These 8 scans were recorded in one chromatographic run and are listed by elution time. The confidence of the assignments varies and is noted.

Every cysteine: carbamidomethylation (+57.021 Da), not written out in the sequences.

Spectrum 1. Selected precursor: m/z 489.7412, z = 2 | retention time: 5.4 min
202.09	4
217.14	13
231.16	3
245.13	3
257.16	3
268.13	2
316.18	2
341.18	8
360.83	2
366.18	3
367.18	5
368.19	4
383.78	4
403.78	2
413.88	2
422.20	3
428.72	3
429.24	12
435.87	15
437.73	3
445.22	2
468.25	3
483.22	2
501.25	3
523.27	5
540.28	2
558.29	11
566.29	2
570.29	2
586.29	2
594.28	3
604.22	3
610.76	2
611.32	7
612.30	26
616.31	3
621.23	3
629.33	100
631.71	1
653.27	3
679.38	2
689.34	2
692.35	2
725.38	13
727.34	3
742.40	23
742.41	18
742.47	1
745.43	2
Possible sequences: unidentified

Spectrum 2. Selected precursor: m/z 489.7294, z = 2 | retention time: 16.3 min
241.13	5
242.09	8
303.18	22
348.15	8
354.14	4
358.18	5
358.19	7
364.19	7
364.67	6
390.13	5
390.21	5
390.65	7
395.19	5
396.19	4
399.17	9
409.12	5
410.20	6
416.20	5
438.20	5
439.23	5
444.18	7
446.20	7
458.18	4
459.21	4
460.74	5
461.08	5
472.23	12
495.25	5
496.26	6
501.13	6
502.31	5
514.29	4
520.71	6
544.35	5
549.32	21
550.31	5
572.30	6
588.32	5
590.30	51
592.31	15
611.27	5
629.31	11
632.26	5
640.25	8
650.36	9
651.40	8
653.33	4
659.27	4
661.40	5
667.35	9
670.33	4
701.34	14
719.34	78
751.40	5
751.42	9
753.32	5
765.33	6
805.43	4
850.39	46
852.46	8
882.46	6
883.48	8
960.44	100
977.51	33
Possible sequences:
1. QMETWQR | 0.85
Chemical formula: C41H63N13O13S | Mass error: +5.5 ppm | Share of listed intensity explained: 34% | Cleavages seen: 4 of 6 | Organism: Brucella abortus | Order taken from the database: T4-W5, Q6-R7
Labelled peaks:
- 242.09: b2-H2O
- 303.18: y2
- 416.20: int TWQ
- 472.23: y3-NH3
- 572.30: y4-H2O
- 590.30: y4
- 701.34: y5-H2O
- 719.34: y5
- 850.39: y6

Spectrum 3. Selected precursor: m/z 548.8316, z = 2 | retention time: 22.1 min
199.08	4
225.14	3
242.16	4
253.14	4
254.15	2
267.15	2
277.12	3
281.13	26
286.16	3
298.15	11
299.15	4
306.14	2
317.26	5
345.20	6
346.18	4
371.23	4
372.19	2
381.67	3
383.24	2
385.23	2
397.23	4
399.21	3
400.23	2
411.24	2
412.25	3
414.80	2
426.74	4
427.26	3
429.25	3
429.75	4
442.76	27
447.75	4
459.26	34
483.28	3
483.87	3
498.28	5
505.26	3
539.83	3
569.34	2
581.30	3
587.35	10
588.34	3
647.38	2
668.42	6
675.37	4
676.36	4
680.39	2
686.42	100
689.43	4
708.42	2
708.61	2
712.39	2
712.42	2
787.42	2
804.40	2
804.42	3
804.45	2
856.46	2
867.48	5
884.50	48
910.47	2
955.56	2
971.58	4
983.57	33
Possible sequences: no confident match

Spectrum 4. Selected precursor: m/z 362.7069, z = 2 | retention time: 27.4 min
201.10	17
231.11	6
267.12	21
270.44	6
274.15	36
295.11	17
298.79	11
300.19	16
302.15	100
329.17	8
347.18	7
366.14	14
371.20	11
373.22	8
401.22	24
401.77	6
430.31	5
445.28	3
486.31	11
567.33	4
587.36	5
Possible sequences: unknown

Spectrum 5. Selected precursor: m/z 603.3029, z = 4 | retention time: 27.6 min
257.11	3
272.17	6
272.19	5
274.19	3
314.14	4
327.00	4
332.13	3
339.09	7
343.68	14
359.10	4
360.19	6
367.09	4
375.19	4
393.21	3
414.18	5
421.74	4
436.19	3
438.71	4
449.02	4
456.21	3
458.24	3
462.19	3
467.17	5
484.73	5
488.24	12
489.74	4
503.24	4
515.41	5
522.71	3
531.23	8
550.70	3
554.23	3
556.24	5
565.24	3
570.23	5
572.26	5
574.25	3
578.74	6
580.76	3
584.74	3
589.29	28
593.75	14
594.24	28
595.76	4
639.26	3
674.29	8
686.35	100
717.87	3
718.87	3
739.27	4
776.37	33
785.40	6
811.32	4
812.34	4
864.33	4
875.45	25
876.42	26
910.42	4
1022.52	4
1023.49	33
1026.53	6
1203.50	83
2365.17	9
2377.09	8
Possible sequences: no peptide assigned

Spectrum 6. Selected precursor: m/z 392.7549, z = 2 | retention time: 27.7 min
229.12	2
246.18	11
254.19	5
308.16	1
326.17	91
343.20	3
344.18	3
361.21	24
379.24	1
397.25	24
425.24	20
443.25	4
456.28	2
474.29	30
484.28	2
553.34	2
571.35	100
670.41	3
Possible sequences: no reliable match

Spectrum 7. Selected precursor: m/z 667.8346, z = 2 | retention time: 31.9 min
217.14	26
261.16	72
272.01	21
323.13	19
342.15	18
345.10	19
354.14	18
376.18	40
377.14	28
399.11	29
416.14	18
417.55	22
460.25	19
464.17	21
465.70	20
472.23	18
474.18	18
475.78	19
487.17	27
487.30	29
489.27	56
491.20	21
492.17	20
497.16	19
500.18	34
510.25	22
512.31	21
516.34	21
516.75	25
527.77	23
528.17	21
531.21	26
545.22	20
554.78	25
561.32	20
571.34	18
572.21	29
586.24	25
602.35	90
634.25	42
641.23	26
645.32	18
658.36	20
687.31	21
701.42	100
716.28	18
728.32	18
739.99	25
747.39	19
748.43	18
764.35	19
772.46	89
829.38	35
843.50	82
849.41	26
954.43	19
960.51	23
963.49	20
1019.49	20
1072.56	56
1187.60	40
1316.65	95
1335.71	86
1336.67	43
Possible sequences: none found

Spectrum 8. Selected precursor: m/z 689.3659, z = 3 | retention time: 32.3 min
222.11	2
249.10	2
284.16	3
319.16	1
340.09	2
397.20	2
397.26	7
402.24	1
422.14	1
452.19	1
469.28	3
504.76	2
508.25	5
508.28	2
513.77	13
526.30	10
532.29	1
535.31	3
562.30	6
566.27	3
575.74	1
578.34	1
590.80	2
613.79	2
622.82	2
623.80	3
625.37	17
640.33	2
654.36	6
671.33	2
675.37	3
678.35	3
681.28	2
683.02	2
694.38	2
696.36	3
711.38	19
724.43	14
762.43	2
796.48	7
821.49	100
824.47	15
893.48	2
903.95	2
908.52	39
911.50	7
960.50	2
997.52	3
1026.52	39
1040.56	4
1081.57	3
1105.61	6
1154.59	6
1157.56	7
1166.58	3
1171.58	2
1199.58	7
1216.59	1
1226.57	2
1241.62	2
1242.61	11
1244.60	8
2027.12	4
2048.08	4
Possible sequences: unassigned

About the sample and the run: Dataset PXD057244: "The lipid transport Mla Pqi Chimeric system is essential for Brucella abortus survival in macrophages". Organism of origin: Brucella abortus. Sample details: material: cell lysate; extract: Strep-tag affinity pull-down of MpcA (MagStrep XT beads). For digestion, trypsin was used. The experiment used timsTOF Pro as its mass spectrometer.